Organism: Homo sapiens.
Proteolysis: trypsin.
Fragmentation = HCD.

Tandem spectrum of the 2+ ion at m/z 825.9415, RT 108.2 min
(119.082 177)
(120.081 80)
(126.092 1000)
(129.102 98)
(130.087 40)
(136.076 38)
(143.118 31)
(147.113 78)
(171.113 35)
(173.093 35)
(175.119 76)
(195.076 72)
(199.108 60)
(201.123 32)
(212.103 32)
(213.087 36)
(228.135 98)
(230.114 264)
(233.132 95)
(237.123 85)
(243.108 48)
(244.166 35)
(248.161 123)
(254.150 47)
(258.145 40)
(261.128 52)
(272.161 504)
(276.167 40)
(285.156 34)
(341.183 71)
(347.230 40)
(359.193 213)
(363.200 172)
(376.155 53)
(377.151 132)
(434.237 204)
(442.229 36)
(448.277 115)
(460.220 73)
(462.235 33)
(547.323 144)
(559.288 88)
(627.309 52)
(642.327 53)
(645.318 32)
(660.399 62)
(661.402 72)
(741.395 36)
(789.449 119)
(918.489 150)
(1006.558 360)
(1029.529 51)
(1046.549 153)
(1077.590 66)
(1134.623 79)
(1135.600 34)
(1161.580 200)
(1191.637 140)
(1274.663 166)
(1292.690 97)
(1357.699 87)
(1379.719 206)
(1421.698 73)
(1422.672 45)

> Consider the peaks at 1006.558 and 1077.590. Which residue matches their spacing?
Spacing 71.032 -> alanine (A), residue mass 71.037.

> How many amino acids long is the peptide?
16 residues in total.

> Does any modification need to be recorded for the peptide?
Yes, report acetylation on the N-terminus.

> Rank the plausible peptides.
(ac)-TKSTGGAPTFNVTVTK - 0.99

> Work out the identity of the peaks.
- immonium F, 120.081
- y1-H2O, 129.102
- y1-NH3, 130.087
- y1, 147.113
- a2, 244.166
- y2, 248.161
- b2-H2O, 254.150
- b2, 272.161
- b3-H2O, 341.183
- y3, 347.230
- b3, 359.193
- b4-H2O, 442.229
- y4, 448.277
- int(PTFN), 460.220
- int(TFNV), 462.235
- int(PTFNV), 559.288
- b7-H2O, 627.309
- b7, 645.318
- y9, 1006.558
- y10, 1077.590
- y11, 1134.623
- y12, 1191.637
- y13, 1292.690
- y14, 1379.719

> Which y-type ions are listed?
y1, y2, y3, y4, y9, y10, y11, y12, y13 and y14.

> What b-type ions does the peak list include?
b2, b3 and b7.

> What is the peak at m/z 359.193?
m/z 359.193 is labelled b3, which refers to the first 3 residues (TKS), charge 1+.

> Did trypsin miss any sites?
1 (after K2).